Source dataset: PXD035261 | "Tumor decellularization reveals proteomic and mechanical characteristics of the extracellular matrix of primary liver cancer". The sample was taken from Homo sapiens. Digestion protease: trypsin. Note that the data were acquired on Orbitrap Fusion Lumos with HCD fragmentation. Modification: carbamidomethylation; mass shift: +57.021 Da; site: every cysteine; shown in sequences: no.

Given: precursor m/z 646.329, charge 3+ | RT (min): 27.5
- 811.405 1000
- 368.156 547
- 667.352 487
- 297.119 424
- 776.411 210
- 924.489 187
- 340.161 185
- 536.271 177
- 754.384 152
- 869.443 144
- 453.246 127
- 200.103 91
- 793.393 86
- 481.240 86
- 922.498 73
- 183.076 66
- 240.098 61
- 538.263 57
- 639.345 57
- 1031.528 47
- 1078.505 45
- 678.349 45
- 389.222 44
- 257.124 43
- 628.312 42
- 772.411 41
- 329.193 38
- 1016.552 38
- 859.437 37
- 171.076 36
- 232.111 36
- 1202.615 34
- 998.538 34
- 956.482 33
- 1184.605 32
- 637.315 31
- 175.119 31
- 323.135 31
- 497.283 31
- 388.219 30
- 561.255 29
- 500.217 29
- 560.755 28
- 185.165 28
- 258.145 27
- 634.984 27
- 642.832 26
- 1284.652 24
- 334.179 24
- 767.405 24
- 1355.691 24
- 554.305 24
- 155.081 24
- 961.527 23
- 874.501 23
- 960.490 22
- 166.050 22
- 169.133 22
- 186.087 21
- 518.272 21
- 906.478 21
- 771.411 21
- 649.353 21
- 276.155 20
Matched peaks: y2 +EK at 276.155, y4 +PY at 536.271, y5 +I at 649.353, y7 +PK at 874.501, y8 +S at 961.527, y11 +GHE at 1284.652, y11^2 at 642.832, y12 +A at 1355.691, y12^2 at 678.349, y14^2 +PV at 776.411, y16^2 +GE at 869.443, b2 +AQ at 200.103, b3 +G at 257.124, y2-H2O at 258.145, y14-H2O^2 at 767.405, b2-NH3 at 183.076, b3-NH3 at 240.098, b4-H2O at 368.156
Proposed peptide: AQGEPVAGHESPKIPYEK (prob. 99%)
Formula: C86H133N23O28 | Cleavages seen: 10 of 17 | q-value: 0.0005 | From protein: Protein transport protein Sec31A (SEC31A, O94979) | Position in protein: 789-806 | Residues the ladder does not order: A1-Q2, P5-V6, G8-E10, P12-K13, P15-Y16, E17-K18